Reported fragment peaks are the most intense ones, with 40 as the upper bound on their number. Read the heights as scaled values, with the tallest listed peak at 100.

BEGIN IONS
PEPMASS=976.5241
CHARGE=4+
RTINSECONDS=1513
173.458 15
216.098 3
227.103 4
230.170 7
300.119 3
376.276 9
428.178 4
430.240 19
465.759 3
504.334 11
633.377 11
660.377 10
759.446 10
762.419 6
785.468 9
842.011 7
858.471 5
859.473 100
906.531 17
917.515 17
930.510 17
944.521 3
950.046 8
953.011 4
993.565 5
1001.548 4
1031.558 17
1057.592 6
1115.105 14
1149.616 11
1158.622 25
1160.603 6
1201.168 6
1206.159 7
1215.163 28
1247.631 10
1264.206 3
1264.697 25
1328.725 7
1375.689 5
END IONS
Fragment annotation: 859.473 [y5]; 1215.163 [b19++]; 1158.622 [b18++]; 1264.697 [b20++]; 430.240 [y5++]; 906.531 [b13++]; 930.510 [y6]; 1031.558 [y7]; 917.515 [b7]; 1115.105 [b17++]; 1149.616 [b18-H2O++]; 633.377 [y3]; 504.334 [y2]; 759.446 [b5]; 660.377 [b4]; 1247.631 [y9]; 376.276 [y1]; 785.468 [b11++]; 950.046 [b14++]; 842.011 [b12++]; 230.170 [intact tag]; 1206.159 [b19-H2O++]; 1328.725 [b21++]; 1160.603 [y8]; 762.419 [y4]; 1057.592 [b16++]; 993.565 [b15++]; 1375.689 [y10]; 227.103 [internal PE]; 465.759 [y6++]; 216.098 [internal SQ]
First choice: [TMT6plex]-SLTEVTGPPTK[TMT6plex]LESSQDSLVQSETAPEEQK[TMT6plex]
Confidence in the match: near certain
PTMs: a TMT 6/10/11-plex tag on the N-terminus, a TMT 6/10/11-plex tag on K11 and a TMT 6/10/11-plex tag on K30
Chemical formula: C159[13C]12H283N38[15N]3O61
Monoisotopic mass: 3902.0617 Da
Precursor mass error: +1.4 ppm
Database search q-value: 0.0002
Taxon: Homo sapiens
Neutral mass: 3902.067 Da
Order taken from the database: S1-E4, T6-G7, P8-K11

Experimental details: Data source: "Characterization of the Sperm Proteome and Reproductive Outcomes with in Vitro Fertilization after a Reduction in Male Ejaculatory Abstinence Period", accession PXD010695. Material from Homo sapiens was analysed. Proteolysis was carried out with trypsin. Acquisition: HCD on Orbitrap Fusion.